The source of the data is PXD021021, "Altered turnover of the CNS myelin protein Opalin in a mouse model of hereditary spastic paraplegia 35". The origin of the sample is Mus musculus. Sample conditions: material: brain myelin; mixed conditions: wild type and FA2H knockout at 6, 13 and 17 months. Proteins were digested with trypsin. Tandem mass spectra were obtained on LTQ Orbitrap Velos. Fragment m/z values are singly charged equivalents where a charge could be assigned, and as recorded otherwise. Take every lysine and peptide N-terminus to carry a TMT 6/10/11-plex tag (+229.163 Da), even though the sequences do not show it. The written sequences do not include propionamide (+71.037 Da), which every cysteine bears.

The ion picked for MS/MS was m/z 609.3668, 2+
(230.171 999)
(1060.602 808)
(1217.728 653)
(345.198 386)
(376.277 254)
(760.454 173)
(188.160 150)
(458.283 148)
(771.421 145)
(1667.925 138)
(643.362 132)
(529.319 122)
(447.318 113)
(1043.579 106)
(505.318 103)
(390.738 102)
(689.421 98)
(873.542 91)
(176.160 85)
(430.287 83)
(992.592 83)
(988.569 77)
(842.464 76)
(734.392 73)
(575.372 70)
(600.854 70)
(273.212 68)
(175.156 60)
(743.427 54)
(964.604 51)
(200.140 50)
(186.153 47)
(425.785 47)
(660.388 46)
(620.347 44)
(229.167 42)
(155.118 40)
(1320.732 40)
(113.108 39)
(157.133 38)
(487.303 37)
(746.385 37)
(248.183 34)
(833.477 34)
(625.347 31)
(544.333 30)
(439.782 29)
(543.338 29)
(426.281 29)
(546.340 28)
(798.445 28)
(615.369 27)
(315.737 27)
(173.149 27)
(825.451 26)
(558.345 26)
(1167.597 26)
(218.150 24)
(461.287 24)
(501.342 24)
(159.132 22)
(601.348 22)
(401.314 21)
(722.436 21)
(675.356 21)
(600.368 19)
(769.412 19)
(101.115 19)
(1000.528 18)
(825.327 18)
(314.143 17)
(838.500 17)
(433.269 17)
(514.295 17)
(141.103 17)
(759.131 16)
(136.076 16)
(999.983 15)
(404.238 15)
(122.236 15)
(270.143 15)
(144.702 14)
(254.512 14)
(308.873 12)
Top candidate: DIANQAK
Certainty: near certain
Competing matches: none
Mods: only the fixed ones
Formula: C47[13C]8H94N12[15N]2O16
Mass error: +0.8 ppm
Explained intensity: 54%
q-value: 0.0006
Organism: Mus musculus
Order taken from the database: none
What each peak is: [(230.171, "tag ion"), (1217.728, "precursor"), (345.198, "b(1)"), (376.277, "y(1)"), (760.454, "y(5)"), (458.283, "b(2)"), (771.421, "b(5)"), (643.362, "b(4)"), (529.319, "b(3)"), (447.318, "y(2)"), (689.421, "y(4)"), (873.542, "y(6)"), (430.287, "a(2)"), (842.464, "b(6)"), (575.372, "y(3)"), (600.854, "precursor-NH3(2+)"), (743.427, "y(5)-NH3"), (625.347, "b(4)-H2O"), (615.369, "a(4)"), (558.345, "y(3)-NH3"), (600.368, "precursor-H2O(2+)")]